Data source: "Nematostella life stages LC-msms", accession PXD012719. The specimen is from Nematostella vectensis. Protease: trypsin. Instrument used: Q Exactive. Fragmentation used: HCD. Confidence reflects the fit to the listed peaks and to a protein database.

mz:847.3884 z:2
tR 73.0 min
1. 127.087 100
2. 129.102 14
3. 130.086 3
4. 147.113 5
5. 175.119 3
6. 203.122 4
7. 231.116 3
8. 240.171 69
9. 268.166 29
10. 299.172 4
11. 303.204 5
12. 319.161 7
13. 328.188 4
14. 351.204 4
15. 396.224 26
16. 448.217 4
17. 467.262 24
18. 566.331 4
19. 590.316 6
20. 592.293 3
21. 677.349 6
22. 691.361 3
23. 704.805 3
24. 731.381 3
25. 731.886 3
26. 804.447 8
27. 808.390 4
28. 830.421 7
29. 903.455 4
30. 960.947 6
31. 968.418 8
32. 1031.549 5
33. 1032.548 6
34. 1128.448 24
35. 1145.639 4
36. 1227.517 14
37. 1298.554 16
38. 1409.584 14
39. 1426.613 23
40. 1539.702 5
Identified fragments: 147.113 is y1, 303.204 is y3, 590.316 is y6, 677.349 is y7, 808.390 is y8, 968.418 is y9, 1128.448 is y10, 1227.517 is y11, 1298.554 is y12, 1426.613 is y13, 1539.702 is y14, 268.166 is b2, 396.224 is b3, 467.262 is b4, 566.331 is b5, 129.102 is y1-H2O, 130.086 is y1-NH3, 1409.584 is y13-NH3, 704.805 is y13-H2O(2+), 127.087 is a1, 240.171 is a2, 299.172 is internal-QAV
Proposed peptides:
1. [Carbamidomethyl]-PIQAVC[Carbamidomethyl]C[Carbamidomethyl]MSGTEGVK (confidence 0.70)